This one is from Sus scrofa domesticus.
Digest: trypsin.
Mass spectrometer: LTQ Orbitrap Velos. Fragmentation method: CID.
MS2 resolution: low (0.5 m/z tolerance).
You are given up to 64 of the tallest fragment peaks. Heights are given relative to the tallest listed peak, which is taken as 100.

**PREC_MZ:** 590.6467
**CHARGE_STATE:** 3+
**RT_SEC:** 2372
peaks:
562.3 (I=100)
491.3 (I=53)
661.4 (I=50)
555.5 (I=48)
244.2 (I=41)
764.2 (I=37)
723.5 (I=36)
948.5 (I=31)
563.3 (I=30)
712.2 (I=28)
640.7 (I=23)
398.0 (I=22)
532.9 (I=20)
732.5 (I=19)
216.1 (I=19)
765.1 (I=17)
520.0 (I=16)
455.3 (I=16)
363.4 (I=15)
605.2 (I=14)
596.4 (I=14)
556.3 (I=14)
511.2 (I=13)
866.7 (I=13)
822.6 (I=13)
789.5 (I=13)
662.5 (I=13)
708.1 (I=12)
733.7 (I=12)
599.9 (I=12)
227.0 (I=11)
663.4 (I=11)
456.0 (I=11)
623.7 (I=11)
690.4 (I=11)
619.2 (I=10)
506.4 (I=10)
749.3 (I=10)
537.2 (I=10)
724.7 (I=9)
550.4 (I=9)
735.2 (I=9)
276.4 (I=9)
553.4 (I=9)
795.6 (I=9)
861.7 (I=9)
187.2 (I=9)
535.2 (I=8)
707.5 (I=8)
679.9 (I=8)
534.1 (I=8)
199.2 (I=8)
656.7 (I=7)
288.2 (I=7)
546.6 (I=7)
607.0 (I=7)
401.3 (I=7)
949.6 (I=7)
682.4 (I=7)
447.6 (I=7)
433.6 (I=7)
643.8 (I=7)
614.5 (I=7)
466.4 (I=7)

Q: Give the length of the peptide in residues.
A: Length: 16 residues.

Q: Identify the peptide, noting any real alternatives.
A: {"GWLKTHVSEAVAQSTR": "high"}

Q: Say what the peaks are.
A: 216.1 [a2]; 244.2 [b2]; 276.4 [y2]; 363.4 [y3]; 455.3 [b8++]; 491.3 [y4]; 520.0 [b9++]; 546.6 [b10-H2O++]; 555.5 [b10++]; 562.3 [y5]; 563.3 [y5 13C]; 605.2 [b11++]; 640.7 [b12++]; 661.4 [y6]; 662.5 [y6 13C]; 707.5 [y13++]; 723.5 [b6]; 724.7 [b6 13C]; 732.5 [y7]; 733.7 [y7 13C]; 764.2 [y14++]; 789.5 [b15-H2O++]; 822.6 [b7]; 948.5 [y9]; 949.6 [y9 13C]